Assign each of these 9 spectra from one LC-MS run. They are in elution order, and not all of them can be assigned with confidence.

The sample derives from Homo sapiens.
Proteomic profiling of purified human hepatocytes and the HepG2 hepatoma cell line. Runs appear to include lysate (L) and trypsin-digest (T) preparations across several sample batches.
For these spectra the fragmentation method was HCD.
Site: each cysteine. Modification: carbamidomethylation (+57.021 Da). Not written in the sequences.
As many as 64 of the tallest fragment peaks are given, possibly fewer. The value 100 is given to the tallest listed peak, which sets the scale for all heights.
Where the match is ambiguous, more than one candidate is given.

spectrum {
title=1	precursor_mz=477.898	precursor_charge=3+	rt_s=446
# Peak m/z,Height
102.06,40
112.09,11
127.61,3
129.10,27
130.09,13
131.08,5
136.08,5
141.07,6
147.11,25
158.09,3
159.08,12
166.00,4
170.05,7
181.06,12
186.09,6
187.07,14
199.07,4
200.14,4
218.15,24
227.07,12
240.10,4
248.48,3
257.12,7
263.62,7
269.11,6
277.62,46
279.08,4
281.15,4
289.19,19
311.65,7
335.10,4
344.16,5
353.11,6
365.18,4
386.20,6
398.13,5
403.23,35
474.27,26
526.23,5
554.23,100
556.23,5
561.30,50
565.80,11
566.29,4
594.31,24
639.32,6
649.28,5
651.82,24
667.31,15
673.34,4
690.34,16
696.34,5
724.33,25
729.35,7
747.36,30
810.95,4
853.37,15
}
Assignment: EN(+0.98)GNRLGESANAAK
How sure: near certain, 98%
Peaks accounted for: 147.11 -> y1; 218.15 -> y2; 289.19 -> y3; 403.23 -> y4; 474.27 -> y5; 561.30 -> y6; 281.15 -> y6(2+); 690.34 -> y7; 747.36 -> y8; 565.80 -> y11(2+); 594.31 -> y12(2+); 651.82 -> y13(2+); 129.10 -> y1-18; 130.09 -> y1-17; 200.14 -> y2-18; 386.20 -> y4-17; 729.35 -> y8-18; 365.18 -> y8-18(2+); 227.07 -> b2-18; 398.13 -> b4-18; 554.23 -> b5-18; 277.62 -> b5-18(2+); 667.31 -> b6-18; 724.33 -> b7-18; 853.37 -> b8-18; 102.06 -> a1; 131.08 -> int SA-28; 141.07 -> int SA-18; 158.09 -> int AN-28; 159.08 -> int SA; 186.09 -> int AN; 187.07 -> int GE; 257.12 -> int ANA; 112.09 -> imm. R-17

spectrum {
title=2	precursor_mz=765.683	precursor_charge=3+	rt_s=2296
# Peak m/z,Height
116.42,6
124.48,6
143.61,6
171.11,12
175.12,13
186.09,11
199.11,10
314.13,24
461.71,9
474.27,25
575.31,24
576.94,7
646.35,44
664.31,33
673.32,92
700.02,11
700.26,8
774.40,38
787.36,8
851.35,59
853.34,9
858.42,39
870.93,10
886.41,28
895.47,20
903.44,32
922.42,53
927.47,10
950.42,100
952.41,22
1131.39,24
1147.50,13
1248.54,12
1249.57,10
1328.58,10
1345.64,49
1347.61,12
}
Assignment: MRSM(+15.99)ASGGGVPTDEEQATGLER
How sure: toss-up, 55%
Other contenders: M(+15.99)RSMASGGGVPTDEEQATGLER (long shot, 35%)
The peaks do not settle the modification site.
Peaks accounted for (top candidate): 175.12 -> y1; 474.27 -> y4; 575.31 -> y5; 646.35 -> y6; 774.40 -> y7; 903.44 -> y8; 1147.50 -> y10; 1345.64 -> y12; 673.32 -> y12(2+); 851.35 -> b9; 950.42 -> b10; 886.41 -> y8-17; 1328.58 -> y12-17; 664.31 -> y12-18(2+); 952.41 -> y19-17(2+); 922.42 -> a10; 171.11 -> int GL; 199.11 -> int PT; 314.13 -> int PTD

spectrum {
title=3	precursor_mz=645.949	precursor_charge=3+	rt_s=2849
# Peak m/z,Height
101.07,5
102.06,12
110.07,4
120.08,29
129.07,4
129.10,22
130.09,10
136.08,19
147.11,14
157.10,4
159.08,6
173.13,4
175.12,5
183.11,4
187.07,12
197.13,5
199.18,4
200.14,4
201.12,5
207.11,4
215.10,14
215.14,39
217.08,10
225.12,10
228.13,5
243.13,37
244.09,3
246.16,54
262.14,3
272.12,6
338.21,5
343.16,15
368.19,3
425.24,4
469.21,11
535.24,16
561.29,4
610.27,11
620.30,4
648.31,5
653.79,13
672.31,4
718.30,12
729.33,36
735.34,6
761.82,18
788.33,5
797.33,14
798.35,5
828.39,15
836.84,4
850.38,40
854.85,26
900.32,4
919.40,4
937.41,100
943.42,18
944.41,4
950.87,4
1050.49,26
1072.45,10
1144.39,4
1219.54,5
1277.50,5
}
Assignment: AGVDASESFEDVGHSSDAR
How sure: near certain, 99%
Peaks accounted for: 175.12 -> y1; 246.16 -> y2; 535.24 -> y5; 672.31 -> y6; 729.33 -> y7; 828.39 -> y8; 943.42 -> y9; 1072.45 -> y10; 1219.54 -> y11; 610.27 -> y11(2+); 653.79 -> y12(2+); 718.30 -> y13(2+); 761.82 -> y14(2+); 797.33 -> y15(2+); 854.85 -> y16(2+); 129.07 -> b2; 228.13 -> b3; 343.16 -> b4; 788.33 -> b16(2+); 836.84 -> b17-18(2+); 101.07 -> a2; 200.14 -> a3; 129.10 -> int GV-28; 157.10 -> int GV; 159.08 -> int AS; 187.07 -> int DA; 215.10 -> int VD; 217.08 -> int SE; 272.12 -> int GVD; 102.06 -> imm. E; 110.07 -> imm. H; 120.08 -> imm. F

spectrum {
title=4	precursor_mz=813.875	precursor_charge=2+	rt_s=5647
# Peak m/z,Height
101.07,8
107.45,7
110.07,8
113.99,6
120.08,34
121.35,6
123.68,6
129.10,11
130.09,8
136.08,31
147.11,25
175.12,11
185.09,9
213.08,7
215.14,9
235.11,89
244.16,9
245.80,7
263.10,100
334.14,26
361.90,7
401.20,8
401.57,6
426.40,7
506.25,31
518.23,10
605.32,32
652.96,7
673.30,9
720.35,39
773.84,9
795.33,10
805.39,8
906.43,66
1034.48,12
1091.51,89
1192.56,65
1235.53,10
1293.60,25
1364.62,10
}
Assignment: DFATTGQWDVTTER
How sure: near certain, 99%
Peaks accounted for: 175.12 -> y1; 506.25 -> y4; 605.32 -> y5; 720.35 -> y6; 906.43 -> y7; 1034.48 -> y8; 1091.51 -> y9; 1192.56 -> y10; 1293.60 -> y11; 263.10 -> b2; 334.14 -> b3; 518.23 -> b5-18; 235.11 -> a2; 101.07 -> imm. Q; 120.08 -> imm. F

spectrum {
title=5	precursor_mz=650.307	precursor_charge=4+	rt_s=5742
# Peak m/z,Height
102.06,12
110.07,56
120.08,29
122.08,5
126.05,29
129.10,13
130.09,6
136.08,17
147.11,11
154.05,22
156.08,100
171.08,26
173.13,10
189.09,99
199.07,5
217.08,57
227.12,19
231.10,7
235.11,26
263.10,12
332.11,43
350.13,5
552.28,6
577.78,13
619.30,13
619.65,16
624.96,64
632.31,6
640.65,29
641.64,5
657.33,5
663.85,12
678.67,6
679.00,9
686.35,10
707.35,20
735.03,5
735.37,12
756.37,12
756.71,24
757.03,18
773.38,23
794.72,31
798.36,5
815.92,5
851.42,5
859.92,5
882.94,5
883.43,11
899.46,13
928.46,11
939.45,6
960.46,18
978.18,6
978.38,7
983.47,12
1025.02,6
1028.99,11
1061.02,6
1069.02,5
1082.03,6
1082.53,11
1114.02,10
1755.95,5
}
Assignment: SEDFSLPAYM(+15.99)DRRDHPLPEVAH
How sure: very likely, 90%
Peaks accounted for: 156.08 -> y1; 227.12 -> y2; 552.28 -> y5; 899.46 -> y8; 663.85 -> y11(2+); 960.46 -> y16(2+); 640.65 -> y16(3+); 707.35 -> y18(3+); 756.37 -> y19(3+); 794.72 -> y20(3+); 217.08 -> b2; 332.11 -> b3; 928.46 -> y16-64(2+); 199.07 -> b2-18; 189.09 -> a2; 235.11 -> int FS; 263.10 -> int DF; 350.13 -> int DFS; 102.06 -> imm. E; 110.07 -> imm. H; 120.08 -> imm. F; 136.08 -> imm. Y

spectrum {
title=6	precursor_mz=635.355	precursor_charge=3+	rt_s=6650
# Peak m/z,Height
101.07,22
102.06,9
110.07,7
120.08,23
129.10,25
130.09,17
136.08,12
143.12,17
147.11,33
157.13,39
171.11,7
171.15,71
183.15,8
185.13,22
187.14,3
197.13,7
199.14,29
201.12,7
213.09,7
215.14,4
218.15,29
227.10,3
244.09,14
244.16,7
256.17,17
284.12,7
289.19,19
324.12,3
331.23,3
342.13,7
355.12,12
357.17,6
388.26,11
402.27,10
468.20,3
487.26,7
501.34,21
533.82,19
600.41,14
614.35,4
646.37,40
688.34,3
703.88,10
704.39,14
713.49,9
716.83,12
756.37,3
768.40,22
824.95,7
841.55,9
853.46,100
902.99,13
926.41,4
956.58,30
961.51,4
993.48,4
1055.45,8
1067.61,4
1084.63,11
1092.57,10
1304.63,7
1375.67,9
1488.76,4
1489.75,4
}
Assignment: VVGIEDPVRPEVPDAIAK
How sure: near certain, 99%
Peaks accounted for: 147.11 -> y1; 218.15 -> y2; 331.23 -> y3; 402.27 -> y4; 614.35 -> y6; 646.37 -> y12(2+); 768.40 -> y14(2+); 824.95 -> y15(2+); 853.46 -> y16(2+); 902.99 -> y17(2+); 199.14 -> b2; 256.17 -> b3; 129.10 -> y1-18; 130.09 -> y1-17; 201.12 -> y2-17; 171.15 -> a2; 143.12 -> int GI-28; 157.13 -> int AI-28; 171.11 -> int GI; 185.13 -> int AI; 197.13 -> int PV; 213.09 -> int DP; 227.10 -> int PE; 284.12 -> int PDA; 342.13 -> int EDP; 102.06 -> imm. E

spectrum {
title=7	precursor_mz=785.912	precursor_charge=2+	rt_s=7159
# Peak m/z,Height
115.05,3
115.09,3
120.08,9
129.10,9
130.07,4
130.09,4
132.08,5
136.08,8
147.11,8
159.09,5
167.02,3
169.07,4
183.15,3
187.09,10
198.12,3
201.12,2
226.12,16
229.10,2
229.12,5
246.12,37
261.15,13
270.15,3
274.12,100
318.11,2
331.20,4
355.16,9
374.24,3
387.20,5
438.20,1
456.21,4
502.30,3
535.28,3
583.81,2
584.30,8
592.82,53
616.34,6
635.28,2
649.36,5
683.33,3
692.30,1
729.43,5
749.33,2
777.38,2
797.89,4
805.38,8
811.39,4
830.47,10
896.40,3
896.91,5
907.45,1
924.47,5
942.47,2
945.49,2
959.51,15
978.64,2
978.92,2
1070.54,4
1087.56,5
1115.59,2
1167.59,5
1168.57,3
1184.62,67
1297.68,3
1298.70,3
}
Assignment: SWIPQETLNQINK
How sure: near certain, 99%
Peaks accounted for: 147.11 -> y1; 261.15 -> y2; 374.24 -> y3; 502.30 -> y4; 616.34 -> y5; 729.43 -> y6; 830.47 -> y7; 959.51 -> y8; 1184.62 -> y10; 592.82 -> y10(2+); 649.36 -> y11(2+); 274.12 -> b2; 387.20 -> b3; 129.10 -> y1-18; 130.09 -> y1-17; 1070.54 -> y9-17; 535.28 -> y9-18(2+); 1167.59 -> y10-17; 583.81 -> y10-18(2+); 584.30 -> y10-17(2+); 246.12 -> a2; 198.12 -> int PQ-28; 226.12 -> int PQ; 355.16 -> int PQE; 456.21 -> int PQET; 683.33 -> int PQETLN; 159.09 -> imm. W

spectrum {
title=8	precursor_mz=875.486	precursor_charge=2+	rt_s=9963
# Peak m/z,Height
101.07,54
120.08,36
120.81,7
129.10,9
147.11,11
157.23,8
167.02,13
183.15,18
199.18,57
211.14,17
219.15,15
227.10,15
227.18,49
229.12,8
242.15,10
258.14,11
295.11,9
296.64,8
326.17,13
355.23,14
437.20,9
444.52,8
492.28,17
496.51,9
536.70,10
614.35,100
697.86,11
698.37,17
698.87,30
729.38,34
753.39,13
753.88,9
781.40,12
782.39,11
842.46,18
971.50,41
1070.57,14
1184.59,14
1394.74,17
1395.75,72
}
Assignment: LLQPLN(+0.98)VEIDPEIQK
How sure: very likely, 95%
Peaks accounted for: 147.11 -> y1; 614.35 -> y5; 729.38 -> y6; 842.46 -> y7; 971.50 -> y8; 1070.57 -> y9; 1395.75 -> y12; 698.37 -> y12(2+); 227.18 -> b2; 355.23 -> b3; 129.10 -> y1-18; 258.14 -> y2-17; 753.39 -> y13-18(2+); 753.88 -> y13-17(2+); 199.18 -> a2; 183.15 -> int PL-28; 211.14 -> int PL; 227.10 -> int PE; 229.12 -> int LN(+0.98); 242.15 -> int LQ; 326.17 -> int PLN(+0.98); 101.07 -> imm. Q

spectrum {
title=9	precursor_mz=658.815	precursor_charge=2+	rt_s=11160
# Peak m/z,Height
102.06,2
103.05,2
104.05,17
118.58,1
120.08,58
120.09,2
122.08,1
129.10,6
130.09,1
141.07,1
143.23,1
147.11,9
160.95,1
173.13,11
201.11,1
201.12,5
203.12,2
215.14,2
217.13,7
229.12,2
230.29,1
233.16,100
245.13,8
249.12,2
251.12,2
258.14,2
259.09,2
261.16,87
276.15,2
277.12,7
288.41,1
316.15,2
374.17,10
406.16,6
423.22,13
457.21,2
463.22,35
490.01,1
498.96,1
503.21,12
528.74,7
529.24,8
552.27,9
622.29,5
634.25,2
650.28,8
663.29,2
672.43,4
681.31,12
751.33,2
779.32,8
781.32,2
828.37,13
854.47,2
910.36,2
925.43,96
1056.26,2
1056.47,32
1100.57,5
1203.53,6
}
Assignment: LFMPFEEFEK
How sure: near certain, 99%
Peaks accounted for: 147.11 -> y1; 276.15 -> y2; 423.22 -> y3; 552.27 -> y4; 681.31 -> y5; 828.37 -> y6; 925.43 -> y7; 463.22 -> y7(2+); 1056.47 -> y8; 528.74 -> y8(2+); 1203.53 -> y9; 261.16 -> b2; 129.10 -> y1-18; 130.09 -> y1-17; 258.14 -> y2-18; 663.29 -> y5-18; 233.16 -> a2; 217.13 -> int PF-28; 245.13 -> int PF; 249.12 -> int FE-28; 259.09 -> int EE; 277.12 -> int FE; 374.17 -> int PFE; 406.16 -> int FEE; 503.21 -> int PFEE; 650.28 -> int PFEEF; 779.32 -> int PFEEFE; 102.06 -> imm. E; 104.05 -> imm. M; 120.08 -> imm. F; 529.24 -> y8(2+) 13C